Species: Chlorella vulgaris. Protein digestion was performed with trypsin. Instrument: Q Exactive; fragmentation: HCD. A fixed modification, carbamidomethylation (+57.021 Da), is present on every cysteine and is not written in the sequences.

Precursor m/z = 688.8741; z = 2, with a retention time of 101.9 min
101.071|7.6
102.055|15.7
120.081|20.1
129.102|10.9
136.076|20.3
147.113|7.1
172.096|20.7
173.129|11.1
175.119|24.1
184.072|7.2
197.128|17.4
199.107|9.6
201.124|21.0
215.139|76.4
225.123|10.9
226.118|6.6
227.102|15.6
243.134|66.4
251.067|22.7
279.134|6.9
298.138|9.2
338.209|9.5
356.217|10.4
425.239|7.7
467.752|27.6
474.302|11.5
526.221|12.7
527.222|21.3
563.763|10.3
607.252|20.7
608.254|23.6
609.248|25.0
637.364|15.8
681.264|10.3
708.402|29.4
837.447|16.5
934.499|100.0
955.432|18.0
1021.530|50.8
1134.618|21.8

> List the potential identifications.
ELLSPEAYSVLR (prob. 99%)

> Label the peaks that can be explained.
102.055 is a1 | 136.076 is immonium Y | 173.129 is internal-LS-CO | 175.119 is y1 | 199.107 is internal-PE-CO | 201.124 is internal-LS | 215.139 is a2 | 225.123 is b2-H2O | 227.102 is internal-PE | 243.134 is b2 | 298.138 is internal-PEA | 338.209 is b3-H2O | 356.217 is b3 | 425.239 is b4-H2O | 467.752 is y8++ | 474.302 is y4 | 637.364 is y5 | 708.402 is y6 | 837.447 is y7 | 934.499 is y8 | 1021.530 is y9 | 1134.618 is y10

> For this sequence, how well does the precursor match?
The calculated m/z comes out at 688.8746, for an error of -0.8 ppm.